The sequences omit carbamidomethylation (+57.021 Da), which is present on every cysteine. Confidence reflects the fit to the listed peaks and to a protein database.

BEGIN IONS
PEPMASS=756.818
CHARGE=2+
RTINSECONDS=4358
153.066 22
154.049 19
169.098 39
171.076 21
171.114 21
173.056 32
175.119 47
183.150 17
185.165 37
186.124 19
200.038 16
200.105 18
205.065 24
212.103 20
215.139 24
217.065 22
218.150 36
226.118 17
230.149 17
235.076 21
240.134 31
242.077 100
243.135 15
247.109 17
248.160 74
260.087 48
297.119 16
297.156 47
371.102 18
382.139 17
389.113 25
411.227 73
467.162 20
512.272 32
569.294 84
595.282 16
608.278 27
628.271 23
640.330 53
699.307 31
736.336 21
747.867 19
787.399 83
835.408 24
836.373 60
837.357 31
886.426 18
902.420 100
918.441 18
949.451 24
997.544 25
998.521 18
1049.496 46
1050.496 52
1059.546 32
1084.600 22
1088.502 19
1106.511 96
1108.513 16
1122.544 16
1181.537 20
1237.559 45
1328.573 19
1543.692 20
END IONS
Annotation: 248.160 -> y2 +TK, 411.227 -> y3 +Y, 512.272 -> y4 +T, 569.294 -> y5 +G, 640.330 -> y6 +A, 787.399 -> y7 +F, 902.420 -> y8 +D, 1049.496 -> y9 +F, 1106.511 -> y10 +G, 699.307 -> y13++ +GSM[Oxidation], 173.056 -> b2 +DG, 260.087 -> b3 +S, 230.149 -> y2-H2O, 1088.502 -> y10-H2O, 242.077 -> b3-H2O, 389.113 -> b4-H2O, 205.065 -> M[Oxidation]G internal, 217.065 -> SM[Oxidation]-H2O internal, 235.076 -> SM[Oxidation] internal, 467.162 -> M[Oxidation]GFD internal, 1050.496 -> y9 isotope
Rank 1: DGSM[Oxidation]GFDFAGTYTK
Estimated confidence: high
Also possible: none in contention
Modified residues: oxidation on M4; Calculated mass: 1511.6239 Da; Share of listed intensity explained: 50%; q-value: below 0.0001; Protein's organism: Cupriavidus metallidurans; Residues whose order the peaks leave open: T13-K14

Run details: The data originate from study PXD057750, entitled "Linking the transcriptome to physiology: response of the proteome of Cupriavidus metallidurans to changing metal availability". The sample material stems from Cupriavidus metallidurans CH34. Proteins were cut into peptides with trypsin. The spectra come from Orbitrap Exploris 480, and fragmentation was by HCD.